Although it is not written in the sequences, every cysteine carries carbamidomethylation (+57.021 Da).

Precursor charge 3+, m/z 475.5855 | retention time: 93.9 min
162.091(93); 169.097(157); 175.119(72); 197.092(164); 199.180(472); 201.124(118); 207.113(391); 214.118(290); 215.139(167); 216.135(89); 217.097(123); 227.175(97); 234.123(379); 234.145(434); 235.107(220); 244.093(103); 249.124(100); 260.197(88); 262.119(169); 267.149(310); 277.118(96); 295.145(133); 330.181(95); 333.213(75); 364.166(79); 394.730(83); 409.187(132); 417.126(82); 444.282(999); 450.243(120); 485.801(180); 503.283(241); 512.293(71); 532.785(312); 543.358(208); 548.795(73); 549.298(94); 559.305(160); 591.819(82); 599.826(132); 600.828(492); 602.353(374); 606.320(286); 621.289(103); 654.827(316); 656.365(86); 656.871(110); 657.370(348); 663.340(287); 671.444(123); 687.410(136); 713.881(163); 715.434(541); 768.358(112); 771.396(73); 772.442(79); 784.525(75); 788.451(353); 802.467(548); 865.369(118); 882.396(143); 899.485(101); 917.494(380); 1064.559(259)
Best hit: VNFFETKDPLSK (99%)
PTMs: none
Monoisotopic mass: 1423.7347 Da
Matched intensity: 37%
Backbone bonds with an ion: 9 of 11
Source protein: Anthranilate synthase component 1 (trpE, O66849)
Location: 88-99
Neutral mass: 1423.735 Da
Residues the ladder does not order: P9-L10, S11-K12
Fragment assignments: b2-NH3 at 197.092 | b2 at 214.118 | y2-H2O at 216.135 | y2 at 234.145 | y7 2+ at 394.730 | int(NFF) at 409.187 | y4 at 444.282 | y8-H2O 2+ at 450.243 | y9 2+ at 532.785 | y5 at 559.305 | y10 2+ at 606.320 | y11-NH3 2+ at 654.827 | y11 2+ at 663.340 | y6 at 687.410 | y7 at 788.451 | y8-H2O at 899.485 | y8 at 917.494 | y9 at 1064.559

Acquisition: Species: Aquifex aeolicus. Recorded for this sample: strain: VF5; material: cells; medium: SME mineral medium with H2/CO2 and thiosulfate; time: late exponential phase; extract: soluble fraction. Proteolytic enzyme: trypsin. Tandem mass spectra were obtained on Q Exactive by means of HCD fragmentation.